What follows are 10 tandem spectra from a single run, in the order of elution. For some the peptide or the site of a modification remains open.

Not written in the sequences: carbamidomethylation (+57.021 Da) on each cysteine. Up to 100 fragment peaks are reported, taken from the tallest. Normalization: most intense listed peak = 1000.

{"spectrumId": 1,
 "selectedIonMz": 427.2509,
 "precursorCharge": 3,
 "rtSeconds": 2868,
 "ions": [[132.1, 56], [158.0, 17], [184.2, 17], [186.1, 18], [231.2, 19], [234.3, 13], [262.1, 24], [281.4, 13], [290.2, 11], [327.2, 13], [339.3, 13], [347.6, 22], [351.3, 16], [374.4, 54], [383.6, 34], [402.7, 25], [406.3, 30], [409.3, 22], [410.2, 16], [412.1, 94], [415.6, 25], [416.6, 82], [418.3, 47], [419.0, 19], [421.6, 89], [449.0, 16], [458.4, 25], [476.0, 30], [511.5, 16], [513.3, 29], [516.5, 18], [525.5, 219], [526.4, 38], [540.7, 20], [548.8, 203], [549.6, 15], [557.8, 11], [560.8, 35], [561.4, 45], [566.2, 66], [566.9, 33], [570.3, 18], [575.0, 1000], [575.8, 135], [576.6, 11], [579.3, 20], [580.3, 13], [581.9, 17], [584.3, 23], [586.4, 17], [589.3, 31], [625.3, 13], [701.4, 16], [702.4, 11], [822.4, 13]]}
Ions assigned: {"y1+": 132.1, "y4+": 458.4, "y7++": 415.6, "b6++": 347.6, "b7++": 412.1, "b8++": 476.0, "b9++": 525.5, "b10++": 575.0, "y7-H2O++": 406.3, "b7-H2O++": 402.7, "p-H2O+++": 421.6}
Sequence: SLHLQDQKVVL
Chance of being right: 0.99

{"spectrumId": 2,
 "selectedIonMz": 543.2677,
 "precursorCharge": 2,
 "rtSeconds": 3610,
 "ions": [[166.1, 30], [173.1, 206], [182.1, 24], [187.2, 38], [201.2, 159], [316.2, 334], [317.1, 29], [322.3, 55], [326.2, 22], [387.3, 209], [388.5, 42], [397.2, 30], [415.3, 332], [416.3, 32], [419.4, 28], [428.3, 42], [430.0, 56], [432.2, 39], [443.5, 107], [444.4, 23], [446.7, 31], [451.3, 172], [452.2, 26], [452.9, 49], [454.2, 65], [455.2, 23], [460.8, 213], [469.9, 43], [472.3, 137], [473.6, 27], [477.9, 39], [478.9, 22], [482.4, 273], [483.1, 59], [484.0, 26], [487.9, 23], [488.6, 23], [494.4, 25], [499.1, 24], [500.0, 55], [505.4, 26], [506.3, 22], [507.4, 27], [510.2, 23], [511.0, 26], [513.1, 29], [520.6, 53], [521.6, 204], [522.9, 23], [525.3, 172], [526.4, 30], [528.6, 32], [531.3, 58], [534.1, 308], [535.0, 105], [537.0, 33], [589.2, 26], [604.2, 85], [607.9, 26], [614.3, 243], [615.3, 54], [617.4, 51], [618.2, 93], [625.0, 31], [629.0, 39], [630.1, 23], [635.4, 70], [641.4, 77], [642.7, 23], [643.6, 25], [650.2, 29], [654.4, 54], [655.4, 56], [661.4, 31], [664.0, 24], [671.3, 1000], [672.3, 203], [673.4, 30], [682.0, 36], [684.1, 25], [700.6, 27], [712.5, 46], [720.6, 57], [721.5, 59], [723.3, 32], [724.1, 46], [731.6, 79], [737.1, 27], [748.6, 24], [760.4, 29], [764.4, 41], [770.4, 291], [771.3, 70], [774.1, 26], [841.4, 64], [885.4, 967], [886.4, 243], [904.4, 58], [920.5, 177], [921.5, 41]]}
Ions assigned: {"y1+": 166.1, "y2+": 322.3, "y3+": 451.3, "y4+": 614.3, "y5+": 671.3, "y6+": 770.4, "y7+": 885.4, "y7++": 443.5, "b2+": 201.2, "b3+": 316.2, "b4+": 415.3, "b5+": 472.3, "b6+": 635.4, "b7+": 764.4, "b8+": 920.5, "b8++": 460.8, "b4-H2O+": 397.2, "b5-H2O+": 454.2, "a2+": 173.1, "a4+": 387.3, "p-H2O++": 534.1, "b4+ iso1": 416.3, "y3+ iso1": 452.2, "b5-H2O+ iso1": 455.2, "y4+ iso1": 615.3, "y5+ iso1": 672.3, "y6+ iso1": 771.3, "y7+ iso1": 886.4, "b8+ iso1": 921.5}
Sequence: SIDVGYERF
Chance of being right: 0.99

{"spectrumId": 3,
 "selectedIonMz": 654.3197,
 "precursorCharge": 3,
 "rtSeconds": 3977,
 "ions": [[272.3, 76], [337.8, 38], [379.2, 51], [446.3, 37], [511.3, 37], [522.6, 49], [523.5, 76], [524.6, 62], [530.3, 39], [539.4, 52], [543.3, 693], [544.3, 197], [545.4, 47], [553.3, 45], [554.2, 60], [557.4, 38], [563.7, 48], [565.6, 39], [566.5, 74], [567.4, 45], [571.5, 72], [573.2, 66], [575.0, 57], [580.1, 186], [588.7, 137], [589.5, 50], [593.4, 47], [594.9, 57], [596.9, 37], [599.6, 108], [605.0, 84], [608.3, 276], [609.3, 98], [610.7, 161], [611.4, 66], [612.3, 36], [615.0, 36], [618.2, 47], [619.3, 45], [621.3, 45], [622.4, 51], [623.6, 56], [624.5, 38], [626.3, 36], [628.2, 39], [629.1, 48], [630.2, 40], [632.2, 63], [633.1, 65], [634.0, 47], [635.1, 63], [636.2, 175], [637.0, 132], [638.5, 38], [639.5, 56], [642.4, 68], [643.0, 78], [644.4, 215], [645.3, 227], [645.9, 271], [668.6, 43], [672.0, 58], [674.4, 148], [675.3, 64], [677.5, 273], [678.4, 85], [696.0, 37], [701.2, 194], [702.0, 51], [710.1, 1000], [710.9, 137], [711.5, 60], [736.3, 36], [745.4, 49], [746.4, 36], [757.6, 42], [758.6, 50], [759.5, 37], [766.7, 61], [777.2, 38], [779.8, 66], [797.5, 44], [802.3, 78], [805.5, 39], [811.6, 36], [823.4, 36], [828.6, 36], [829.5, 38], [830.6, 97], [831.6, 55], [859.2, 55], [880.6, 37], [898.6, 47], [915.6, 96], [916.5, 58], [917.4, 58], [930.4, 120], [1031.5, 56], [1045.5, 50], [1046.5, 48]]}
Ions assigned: {"y4+": 446.3, "y5+": 543.3, "y6+": 674.4, "y7+": 745.4, "y13++": 677.5, "b5+": 608.3, "b12++": 644.4, "b13++": 710.1, "b17++": 915.6, "b17+++": 610.7, "y11++ or b10++": 580.1, "y5+ iso1": 544.3, "b5+ iso1": 609.3, "y6+ iso1": 675.3}
Sequence: SNKYDPPLEDGAMPSARL
Chance of being right: 0.99

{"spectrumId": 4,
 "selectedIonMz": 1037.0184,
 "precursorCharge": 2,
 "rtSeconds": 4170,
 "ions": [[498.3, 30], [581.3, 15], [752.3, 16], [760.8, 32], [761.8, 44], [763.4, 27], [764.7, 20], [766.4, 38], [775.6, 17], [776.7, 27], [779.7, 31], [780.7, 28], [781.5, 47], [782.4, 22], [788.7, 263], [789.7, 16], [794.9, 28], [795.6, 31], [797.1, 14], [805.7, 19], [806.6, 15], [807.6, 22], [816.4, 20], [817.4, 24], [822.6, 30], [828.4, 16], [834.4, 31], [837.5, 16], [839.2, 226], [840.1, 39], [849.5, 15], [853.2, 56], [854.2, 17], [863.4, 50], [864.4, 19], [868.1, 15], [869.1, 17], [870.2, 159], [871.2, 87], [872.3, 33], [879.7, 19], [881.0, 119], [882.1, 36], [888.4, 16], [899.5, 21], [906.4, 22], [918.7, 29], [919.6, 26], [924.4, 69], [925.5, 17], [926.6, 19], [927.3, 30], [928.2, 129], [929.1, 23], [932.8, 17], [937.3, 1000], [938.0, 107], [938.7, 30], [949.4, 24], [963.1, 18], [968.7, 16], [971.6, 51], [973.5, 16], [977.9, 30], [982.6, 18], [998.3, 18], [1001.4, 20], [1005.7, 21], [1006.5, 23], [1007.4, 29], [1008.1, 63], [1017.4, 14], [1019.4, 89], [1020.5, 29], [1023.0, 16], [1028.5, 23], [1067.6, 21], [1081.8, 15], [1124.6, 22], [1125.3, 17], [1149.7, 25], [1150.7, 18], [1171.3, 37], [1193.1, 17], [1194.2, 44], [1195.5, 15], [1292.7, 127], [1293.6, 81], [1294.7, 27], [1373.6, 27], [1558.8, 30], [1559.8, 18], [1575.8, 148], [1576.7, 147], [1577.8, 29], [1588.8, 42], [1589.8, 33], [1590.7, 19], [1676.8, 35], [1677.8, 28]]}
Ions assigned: {"y8+": 924.4, "y10+": 1124.6, "y12+": 1292.7, "y15+": 1575.8, "y15++": 788.7, "y16+": 1676.8, "y16++": 839.2, "y18++": 937.3, "b5+": 498.3, "b8+": 781.5, "b10+": 949.4, "b12+": 1149.7, "y8-H2O+": 906.4, "y9-H2O+": 1019.4, "y15-NH3+": 1558.8, "b8-H2O+": 763.4, "b18++ or y18-H2O++": 928.2, "b8+ iso1": 782.4, "y8+ iso1": 925.5, "b12+ iso1": 1150.7, "y12+ iso1": 1293.6, "y15-NH3+ iso1": 1559.8, "y15+ iso1": 1576.7, "y16+ iso1": 1677.8}
Sequence: SLPVTPGEPASISCRSSQSL
Chance of being right: 0.99

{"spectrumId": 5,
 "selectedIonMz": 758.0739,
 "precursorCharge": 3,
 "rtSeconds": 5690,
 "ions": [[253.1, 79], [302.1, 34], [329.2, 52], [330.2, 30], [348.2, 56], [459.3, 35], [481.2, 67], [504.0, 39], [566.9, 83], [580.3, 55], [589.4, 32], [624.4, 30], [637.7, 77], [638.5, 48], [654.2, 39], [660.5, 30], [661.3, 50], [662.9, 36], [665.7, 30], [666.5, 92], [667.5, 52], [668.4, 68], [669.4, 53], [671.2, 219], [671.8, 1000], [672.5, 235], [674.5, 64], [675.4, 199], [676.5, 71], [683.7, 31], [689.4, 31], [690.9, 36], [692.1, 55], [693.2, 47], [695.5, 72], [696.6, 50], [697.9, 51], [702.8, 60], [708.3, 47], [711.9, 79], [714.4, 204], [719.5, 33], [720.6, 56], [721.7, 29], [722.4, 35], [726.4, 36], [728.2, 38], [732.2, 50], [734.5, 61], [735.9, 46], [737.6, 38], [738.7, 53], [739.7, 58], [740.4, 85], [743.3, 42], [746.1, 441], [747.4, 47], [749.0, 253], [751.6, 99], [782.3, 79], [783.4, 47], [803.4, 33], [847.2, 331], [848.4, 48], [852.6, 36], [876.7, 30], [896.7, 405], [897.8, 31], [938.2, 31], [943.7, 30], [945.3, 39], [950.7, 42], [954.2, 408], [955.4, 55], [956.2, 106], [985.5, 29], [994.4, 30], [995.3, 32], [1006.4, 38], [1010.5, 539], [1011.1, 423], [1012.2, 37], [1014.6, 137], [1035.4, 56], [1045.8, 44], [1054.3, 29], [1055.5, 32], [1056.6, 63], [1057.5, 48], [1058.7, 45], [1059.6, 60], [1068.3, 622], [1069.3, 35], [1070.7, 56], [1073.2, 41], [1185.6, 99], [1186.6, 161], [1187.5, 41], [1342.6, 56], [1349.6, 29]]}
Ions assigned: {"y7+": 751.6, "y13++": 746.1, "y15++": 847.2, "y16++": 896.7, "y17++": 954.2, "y18++": 1010.5, "y19++": 1068.3, "b2+": 253.1, "b4+": 481.2, "b5+": 580.3, "b7+": 782.3, "b7+ iso1": 783.4}
Sequence: HDLDVSDNQLERVPPVIRGL
Chance of being right: 0.99

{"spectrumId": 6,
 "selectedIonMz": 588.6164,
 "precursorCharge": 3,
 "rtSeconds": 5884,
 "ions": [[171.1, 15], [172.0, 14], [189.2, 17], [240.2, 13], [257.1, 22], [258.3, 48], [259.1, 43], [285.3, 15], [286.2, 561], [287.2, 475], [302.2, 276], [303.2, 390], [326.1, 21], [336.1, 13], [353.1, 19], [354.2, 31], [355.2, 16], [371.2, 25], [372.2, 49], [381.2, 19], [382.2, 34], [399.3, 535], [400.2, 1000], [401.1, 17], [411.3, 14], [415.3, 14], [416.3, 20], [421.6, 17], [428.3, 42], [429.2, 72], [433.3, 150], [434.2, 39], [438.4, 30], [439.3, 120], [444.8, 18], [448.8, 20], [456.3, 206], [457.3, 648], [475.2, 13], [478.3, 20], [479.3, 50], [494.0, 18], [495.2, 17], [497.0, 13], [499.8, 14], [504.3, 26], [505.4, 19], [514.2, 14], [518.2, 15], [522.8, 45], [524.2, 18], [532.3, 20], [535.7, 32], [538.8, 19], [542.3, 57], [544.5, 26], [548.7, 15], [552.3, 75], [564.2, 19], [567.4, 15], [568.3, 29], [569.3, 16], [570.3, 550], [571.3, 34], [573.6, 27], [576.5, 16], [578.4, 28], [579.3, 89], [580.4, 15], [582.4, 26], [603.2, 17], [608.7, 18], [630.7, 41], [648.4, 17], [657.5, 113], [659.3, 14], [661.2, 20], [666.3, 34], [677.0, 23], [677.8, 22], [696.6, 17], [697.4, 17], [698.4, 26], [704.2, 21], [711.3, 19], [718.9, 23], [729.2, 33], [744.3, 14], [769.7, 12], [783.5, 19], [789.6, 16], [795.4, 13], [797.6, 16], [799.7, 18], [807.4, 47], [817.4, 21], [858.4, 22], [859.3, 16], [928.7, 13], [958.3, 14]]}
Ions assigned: {"y4+": 433.3, "y5+": 504.3, "y8+": 807.4, "b8+": 858.4, "b9++": 479.3, "b4-NH3+": 371.2, "b13-H2O++": 657.5, "y4+ iso1": 434.2}
Sequence: SVNSELVEVSESAPPGY
Chance of being right: 0.90

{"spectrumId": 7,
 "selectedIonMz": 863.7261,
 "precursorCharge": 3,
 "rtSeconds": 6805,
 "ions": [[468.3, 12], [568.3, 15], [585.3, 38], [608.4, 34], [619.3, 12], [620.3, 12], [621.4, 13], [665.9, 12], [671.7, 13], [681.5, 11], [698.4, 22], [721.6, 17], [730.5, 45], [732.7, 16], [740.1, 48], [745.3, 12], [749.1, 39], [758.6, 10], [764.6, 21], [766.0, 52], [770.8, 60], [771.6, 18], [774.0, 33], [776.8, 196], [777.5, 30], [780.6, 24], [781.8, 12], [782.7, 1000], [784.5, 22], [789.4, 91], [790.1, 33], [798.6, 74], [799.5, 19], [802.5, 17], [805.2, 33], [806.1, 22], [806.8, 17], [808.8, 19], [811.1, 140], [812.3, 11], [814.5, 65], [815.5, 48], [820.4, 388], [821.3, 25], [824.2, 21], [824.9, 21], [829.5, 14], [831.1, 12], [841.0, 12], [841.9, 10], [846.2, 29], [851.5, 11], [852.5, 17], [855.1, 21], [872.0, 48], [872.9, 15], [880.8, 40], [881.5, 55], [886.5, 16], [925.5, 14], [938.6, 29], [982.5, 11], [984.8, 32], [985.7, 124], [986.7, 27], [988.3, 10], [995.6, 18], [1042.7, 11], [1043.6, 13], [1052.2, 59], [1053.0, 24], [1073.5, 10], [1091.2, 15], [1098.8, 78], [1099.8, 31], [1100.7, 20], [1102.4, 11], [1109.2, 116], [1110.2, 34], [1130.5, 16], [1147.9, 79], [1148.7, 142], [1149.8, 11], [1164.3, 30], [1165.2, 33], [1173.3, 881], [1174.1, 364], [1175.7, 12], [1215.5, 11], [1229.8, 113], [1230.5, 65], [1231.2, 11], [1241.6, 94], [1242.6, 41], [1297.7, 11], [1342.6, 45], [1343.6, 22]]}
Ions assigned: {"b13++": 774.0, "b15++": 880.8, "b16++": 938.6, "b18++": 1052.2, "b19++": 1109.2, "b20++": 1173.3, "b20+++": 782.7, "b21++": 1229.8, "b21+++": 820.4, "y11-H2O+": 1241.6, "b20-NH3+++ or b20-H2O+++": 776.8, "y11-H2O+ iso1": 1242.6}
Sequence: HTM[Oxidation]DDNEENLDESTIDNLNKIL
Chance of being right: 0.98

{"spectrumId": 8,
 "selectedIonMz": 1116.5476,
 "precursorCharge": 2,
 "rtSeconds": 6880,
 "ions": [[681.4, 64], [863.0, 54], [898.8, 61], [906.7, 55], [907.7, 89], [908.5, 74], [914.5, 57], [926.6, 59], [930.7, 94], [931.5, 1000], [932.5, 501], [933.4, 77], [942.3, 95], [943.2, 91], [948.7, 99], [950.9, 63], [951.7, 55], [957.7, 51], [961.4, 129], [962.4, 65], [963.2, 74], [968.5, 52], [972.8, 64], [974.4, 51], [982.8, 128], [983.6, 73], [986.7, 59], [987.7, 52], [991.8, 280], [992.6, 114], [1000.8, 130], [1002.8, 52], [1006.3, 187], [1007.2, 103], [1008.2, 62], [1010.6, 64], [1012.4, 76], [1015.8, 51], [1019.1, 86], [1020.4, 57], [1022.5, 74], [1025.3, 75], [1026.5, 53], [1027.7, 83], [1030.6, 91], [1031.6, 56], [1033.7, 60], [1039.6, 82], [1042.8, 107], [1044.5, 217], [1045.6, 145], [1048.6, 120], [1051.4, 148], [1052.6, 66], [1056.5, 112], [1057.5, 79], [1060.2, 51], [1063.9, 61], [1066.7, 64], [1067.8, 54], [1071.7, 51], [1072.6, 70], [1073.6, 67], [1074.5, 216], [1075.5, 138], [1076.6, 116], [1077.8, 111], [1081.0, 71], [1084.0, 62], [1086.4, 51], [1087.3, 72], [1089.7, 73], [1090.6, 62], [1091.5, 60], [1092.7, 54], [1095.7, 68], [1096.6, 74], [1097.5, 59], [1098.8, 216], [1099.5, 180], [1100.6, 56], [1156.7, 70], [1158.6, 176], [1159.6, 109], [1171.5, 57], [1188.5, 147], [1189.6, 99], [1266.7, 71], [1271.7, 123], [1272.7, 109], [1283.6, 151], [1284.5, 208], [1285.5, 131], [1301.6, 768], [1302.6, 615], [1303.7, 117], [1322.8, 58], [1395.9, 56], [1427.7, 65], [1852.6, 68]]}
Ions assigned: {"y9+": 931.5, "y10+": 1044.5, "y11+": 1158.6, "y12+": 1271.7, "b10+": 961.4, "b11+": 1074.5, "b12+": 1188.5, "b13+": 1301.6, "y9-NH3+": 914.5, "b11-H2O+": 1056.5, "b12-NH3+": 1171.5, "b13-H2O+": 1283.6, "b13-NH3+": 1284.5, "y9+ iso1": 932.5, "b10+ iso1": 962.4, "y10+ iso1": 1045.6, "b11-H2O+ iso1": 1057.5, "b11+ iso1": 1075.5, "y11+ iso1": 1159.6, "b12+ iso1": 1189.6, "y12+ iso1": 1272.7, "b13-NH3+ iso1": 1285.5, "b13+ iso1": 1302.6}
Sequence: SPSVEGSSTELNLPETANSVTL
Chance of being right: 0.60
Next best: another sequence or form (prob. 0.40)

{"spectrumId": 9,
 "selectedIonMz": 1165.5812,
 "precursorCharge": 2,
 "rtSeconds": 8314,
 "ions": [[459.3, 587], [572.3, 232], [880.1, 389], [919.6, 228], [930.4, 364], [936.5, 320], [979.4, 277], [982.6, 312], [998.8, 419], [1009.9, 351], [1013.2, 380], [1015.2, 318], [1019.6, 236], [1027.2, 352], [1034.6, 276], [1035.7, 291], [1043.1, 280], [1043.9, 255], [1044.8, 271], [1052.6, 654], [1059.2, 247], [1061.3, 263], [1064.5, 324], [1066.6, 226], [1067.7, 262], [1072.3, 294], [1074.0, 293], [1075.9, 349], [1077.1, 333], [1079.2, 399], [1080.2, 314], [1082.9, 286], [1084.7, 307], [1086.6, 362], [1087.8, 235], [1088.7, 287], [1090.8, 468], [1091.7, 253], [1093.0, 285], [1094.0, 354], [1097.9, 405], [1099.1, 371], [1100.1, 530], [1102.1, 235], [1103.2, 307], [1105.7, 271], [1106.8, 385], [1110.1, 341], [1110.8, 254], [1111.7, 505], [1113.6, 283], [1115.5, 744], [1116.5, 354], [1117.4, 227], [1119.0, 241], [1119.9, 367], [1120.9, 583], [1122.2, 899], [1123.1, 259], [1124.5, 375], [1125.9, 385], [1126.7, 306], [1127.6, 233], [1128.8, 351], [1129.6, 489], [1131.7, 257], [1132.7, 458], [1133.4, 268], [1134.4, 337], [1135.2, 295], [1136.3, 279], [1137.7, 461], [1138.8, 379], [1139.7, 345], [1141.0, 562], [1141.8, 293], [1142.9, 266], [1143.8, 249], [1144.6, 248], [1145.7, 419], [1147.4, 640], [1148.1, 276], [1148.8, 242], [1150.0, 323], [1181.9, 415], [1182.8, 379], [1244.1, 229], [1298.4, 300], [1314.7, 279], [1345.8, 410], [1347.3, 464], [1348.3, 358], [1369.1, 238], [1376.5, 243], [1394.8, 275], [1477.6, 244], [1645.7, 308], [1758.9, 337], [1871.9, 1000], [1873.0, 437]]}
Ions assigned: {"y4+": 459.3, "y5+": 572.3, "y10+": 1115.5, "y18++": 1052.6, "b9+": 1086.6, "b11+": 1314.7, "b14+": 1645.7, "b15+": 1758.9, "b16+": 1871.9, "y10+ iso1": 1116.5, "b16+ iso1": 1873.0}
Sequence: ILPDQDKM[Oxidation]EEVEAMLLPETL
Chance of being right: 0.90

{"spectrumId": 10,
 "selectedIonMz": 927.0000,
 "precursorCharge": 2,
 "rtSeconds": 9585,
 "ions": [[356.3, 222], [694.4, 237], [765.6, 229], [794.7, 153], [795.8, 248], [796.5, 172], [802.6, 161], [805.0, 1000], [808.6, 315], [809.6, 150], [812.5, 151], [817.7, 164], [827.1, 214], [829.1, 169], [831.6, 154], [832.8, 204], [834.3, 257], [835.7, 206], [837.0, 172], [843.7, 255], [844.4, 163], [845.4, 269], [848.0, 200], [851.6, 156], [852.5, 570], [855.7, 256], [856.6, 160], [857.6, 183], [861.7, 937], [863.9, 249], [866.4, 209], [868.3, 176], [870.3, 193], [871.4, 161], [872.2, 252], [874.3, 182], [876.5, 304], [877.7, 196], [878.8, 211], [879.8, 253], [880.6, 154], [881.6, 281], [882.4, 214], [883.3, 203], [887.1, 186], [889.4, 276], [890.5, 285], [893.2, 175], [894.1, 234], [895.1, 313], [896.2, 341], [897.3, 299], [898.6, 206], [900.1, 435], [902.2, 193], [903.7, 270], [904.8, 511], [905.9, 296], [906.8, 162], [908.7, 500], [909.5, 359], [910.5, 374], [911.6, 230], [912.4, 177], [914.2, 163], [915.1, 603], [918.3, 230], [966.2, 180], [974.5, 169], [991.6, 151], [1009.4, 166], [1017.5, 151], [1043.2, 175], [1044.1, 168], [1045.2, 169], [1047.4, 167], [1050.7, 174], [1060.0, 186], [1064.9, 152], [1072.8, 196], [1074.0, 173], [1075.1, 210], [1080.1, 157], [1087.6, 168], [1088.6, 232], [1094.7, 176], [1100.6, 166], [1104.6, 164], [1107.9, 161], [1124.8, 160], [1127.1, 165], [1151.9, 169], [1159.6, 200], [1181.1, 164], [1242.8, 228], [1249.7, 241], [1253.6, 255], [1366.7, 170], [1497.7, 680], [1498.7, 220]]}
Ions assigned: {"y7+": 845.4, "y8+": 974.5, "y9+": 1088.6, "y10+": 1159.6, "y13+": 1497.7, "b3+": 356.3, "b6+": 694.4, "b7+": 765.6, "b11+": 1249.7, "p-H2O++": 918.3, "y13+ iso1": 1498.7}
Sequence: ELIPQIANEQLTEELL
Chance of being right: 0.90

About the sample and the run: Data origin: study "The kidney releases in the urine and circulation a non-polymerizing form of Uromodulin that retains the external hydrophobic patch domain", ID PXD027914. Source species: Homo sapiens. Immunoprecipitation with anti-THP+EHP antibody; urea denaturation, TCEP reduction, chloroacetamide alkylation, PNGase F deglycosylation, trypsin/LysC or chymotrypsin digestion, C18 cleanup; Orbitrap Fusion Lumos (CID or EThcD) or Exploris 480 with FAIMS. Recorded for this sample: method: Orbitrap Fusion Lumos, chymotrypsin digest, CID. Protease used: chymotrypsin. Fragmentation method: CID. The fragment scans are low resolution (about ±0.5 m/z).